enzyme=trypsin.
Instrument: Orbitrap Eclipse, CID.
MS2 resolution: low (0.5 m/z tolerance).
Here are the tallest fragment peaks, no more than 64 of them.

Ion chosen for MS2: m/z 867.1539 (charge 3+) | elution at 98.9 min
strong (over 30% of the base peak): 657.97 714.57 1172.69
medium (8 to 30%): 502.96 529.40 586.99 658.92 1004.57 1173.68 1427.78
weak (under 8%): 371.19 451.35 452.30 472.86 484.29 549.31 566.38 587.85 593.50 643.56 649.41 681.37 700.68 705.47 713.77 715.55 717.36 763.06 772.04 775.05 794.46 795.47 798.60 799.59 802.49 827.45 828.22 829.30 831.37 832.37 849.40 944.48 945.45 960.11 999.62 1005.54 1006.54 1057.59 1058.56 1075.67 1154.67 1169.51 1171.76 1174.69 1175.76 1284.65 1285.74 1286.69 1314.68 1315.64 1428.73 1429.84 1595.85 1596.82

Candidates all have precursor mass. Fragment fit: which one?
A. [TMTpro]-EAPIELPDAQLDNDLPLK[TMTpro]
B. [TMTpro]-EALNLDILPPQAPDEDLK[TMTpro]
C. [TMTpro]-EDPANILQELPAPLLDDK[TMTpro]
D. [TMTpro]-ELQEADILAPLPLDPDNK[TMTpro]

C.

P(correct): 0.99
Marked peaks: 451.35 y1; 452.30 y1 isotope; 502.96 y6++; 529.40 b7++ or y7-H2O++; 566.38 y2; 586.99 y8++; 643.56 y9++; 657.97 b9++; 681.37 y3; 714.57 b10++; 794.46 y4; 795.47 y4 isotope; 798.60 b12++; 831.37 b5; 832.37 b5 isotope; 944.48 b6; 945.45 b6 isotope; 1004.57 y6; 1005.54 y6 isotope; 1075.67 y7; 1172.69 y8; 1173.68 y8 isotope; 1285.74 y9; 1286.69 y9 isotope; 1314.68 b9; 1315.64 b9 isotope; 1427.78 b10; 1428.73 b10 isotope; 1595.85 b12; 1596.82 b12 isotope